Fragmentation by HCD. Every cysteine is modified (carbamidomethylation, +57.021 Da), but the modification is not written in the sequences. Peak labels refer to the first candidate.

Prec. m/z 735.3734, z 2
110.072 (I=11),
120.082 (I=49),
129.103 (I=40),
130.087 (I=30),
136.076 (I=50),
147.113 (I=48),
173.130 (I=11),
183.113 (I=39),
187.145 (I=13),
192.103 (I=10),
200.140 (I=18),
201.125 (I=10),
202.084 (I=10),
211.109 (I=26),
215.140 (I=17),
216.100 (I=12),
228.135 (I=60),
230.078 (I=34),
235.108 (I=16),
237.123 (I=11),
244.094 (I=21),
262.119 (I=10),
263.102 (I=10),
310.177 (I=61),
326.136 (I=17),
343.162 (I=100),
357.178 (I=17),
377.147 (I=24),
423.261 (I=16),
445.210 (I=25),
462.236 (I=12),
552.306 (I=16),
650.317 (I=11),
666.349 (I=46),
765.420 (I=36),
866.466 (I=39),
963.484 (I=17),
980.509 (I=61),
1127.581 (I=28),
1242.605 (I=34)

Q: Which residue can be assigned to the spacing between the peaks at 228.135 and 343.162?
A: Observed difference: 115.027. Matching residue: aspartate (D). Residue mass: 115.027.

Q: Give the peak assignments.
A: imm(F) (120.082); y1-H2O (129.103); y1-NH3 (130.087); imm(Y) (136.076); y1 (147.113); int. TV-CO (173.130); int. TV-H2O (183.113); a2 (200.140); int. TV (201.125); int. ND-CO (202.084); b2-NH3 (211.109); int. NT (216.100); b2 (228.135); int. ND (230.078); int. DF-CO (235.108); int. NE (244.094); int. FN (262.119); int. DF (263.102); y2 (310.177); b3-NH3 (326.136); b3 (343.162); int. NEI (357.178); int. NDF (377.147); y3 (423.261); int. FNTV (462.236); y4 (552.306); y5 (666.349); y6 (765.420); y7 (866.466); y8-NH3 (963.484); y8 (980.509); y9 (1127.581); y10 (1242.605)

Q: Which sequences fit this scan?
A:
- INDFNTVNEIYK, confident, 99%

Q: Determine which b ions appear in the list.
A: b2 and b3.

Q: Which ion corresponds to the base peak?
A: The peak at m/z 343.162 is assigned to b3, which represents the first 3 residues (IND), charge 1+.